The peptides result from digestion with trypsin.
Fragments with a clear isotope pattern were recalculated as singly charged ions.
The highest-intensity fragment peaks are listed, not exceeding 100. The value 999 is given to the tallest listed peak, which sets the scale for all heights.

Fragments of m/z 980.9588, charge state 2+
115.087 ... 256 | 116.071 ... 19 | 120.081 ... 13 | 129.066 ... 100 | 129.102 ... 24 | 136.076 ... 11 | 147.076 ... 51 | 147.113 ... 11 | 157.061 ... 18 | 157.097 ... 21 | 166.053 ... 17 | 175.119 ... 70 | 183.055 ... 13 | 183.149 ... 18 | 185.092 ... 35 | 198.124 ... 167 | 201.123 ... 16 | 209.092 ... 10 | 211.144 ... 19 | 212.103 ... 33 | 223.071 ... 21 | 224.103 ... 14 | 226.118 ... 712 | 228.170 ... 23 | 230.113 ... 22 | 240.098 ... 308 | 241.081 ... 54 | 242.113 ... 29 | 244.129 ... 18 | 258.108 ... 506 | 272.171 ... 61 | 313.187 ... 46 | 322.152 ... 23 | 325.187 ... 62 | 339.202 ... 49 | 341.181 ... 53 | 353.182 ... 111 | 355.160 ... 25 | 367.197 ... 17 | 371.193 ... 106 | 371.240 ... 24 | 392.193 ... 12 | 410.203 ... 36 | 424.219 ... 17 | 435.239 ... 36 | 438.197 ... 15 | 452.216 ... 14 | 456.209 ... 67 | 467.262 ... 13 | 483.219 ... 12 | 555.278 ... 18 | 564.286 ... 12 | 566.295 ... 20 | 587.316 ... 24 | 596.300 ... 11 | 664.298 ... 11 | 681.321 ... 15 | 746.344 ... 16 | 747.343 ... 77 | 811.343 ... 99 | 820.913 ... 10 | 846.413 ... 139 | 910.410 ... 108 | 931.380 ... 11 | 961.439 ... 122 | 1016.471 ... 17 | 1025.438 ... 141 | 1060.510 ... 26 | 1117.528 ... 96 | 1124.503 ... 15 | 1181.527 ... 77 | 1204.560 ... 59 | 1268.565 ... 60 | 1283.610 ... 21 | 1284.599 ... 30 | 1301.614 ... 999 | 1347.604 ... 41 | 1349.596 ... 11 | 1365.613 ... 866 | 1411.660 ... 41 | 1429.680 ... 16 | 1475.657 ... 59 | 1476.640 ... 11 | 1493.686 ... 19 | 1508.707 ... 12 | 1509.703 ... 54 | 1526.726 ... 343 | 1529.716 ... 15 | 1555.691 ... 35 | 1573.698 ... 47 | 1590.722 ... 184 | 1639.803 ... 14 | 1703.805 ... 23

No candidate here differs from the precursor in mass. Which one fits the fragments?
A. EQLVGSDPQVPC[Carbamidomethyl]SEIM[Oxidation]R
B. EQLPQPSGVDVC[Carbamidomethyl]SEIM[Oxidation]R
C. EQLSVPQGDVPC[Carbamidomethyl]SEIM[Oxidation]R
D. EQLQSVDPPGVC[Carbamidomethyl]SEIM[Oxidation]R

Best fit: B

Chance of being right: 99%
Fragment annotation:
- internal GV-CO, 129.102
- internal GV, 157.097
- y1, 175.119
- internal LP-CO, 183.149
- internal PS, 185.092
- internal PQ-CO, 198.124
- internal LP, 211.144
- internal PSG-H2O, 224.103
- internal PQ, 226.118
- a2, 230.113
- b2-H2O, 240.098
- b2-NH3, 241.081
- internal PSG, 242.113
- internal SGV, 244.129
- b2, 258.108
- y2, 322.152
- internal QLP, 339.202
- internal PSGV, 341.181
- b3-H2O, 353.182
- b3, 371.193
- y3-CH4SO, 371.240
- internal PQPS, 410.203
- y3, 435.239
- internal PSGVD, 456.209
- internal QLPQ, 467.262
- internal PSGVDV, 555.278
- y4, 564.286
- internal PQPSGV, 566.295
- y5-CH4SO, 587.316
- b5, 596.300
- y13++, 747.343
- y6, 811.343
- y7-CH4SO, 846.413
- y7, 910.410
- y8-CH4SO, 961.439
- y8, 1025.438
- y9-CH4SO, 1060.510
- y10-CH4SO, 1117.528
- y9, 1124.503
- y10, 1181.527
- y11-CH4SO, 1204.560
- y11, 1268.565
- y12-CH4SO, 1301.614
- y12-H2O, 1347.604
- y12, 1365.613
- y13-CH4SO, 1429.680
- y13-H2O, 1475.657
- y13-NH3, 1476.640
- y13, 1493.686
- y14-CH4SO, 1526.726
- y14-NH3, 1573.698
- y14, 1590.722
- y15-CH4SO, 1639.803
- y15, 1703.805